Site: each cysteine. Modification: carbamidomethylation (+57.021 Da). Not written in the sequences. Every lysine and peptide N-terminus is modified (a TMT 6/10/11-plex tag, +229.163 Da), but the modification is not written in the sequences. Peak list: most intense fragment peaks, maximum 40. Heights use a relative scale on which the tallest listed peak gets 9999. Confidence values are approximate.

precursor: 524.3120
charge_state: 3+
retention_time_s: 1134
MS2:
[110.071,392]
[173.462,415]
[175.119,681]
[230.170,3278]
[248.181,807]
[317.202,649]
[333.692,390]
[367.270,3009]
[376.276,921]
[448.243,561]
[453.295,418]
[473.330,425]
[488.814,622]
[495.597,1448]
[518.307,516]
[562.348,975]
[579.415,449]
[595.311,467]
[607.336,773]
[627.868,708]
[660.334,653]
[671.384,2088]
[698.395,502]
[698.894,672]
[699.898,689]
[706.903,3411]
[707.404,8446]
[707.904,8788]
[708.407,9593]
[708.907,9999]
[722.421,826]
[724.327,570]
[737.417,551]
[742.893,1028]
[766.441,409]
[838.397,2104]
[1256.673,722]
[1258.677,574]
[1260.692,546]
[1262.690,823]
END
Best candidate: SMFAGDKK
How sure: 0.99
Close rivals: none close
PTMs: only the fixed ones; Theoretical neutral mass: 1569.9157 Da; Backbone bonds with an ion: 6 of 7; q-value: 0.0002; Protein: ERO1-like protein beta (ERO1B, Q86YB8)
Interpreted peaks: 376.276 (y1 +K) | 367.270 (y2 2+ +K) | 453.295 (y4 2+ +GD) | 488.814 (y5 2+ +A) | 562.348 (y6 2+ +F) | 627.868 (y7 2+ +M) | 317.202 (b1 +S) | 448.243 (b2 +M) | 595.311 (b3 +F) | 838.397 (b6 +AGD) | 518.307 (precursor-H2O 3+) | 230.170 (whole tag)

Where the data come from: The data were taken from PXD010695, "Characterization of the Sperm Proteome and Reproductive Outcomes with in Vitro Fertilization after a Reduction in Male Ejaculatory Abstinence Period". Source organism: Homo sapiens. Conditions of this sample: material: sperm from semen; clinical group: normal. For digestion, trypsin was used. Note that the data were acquired on Orbitrap Fusion with HCD fragmentation.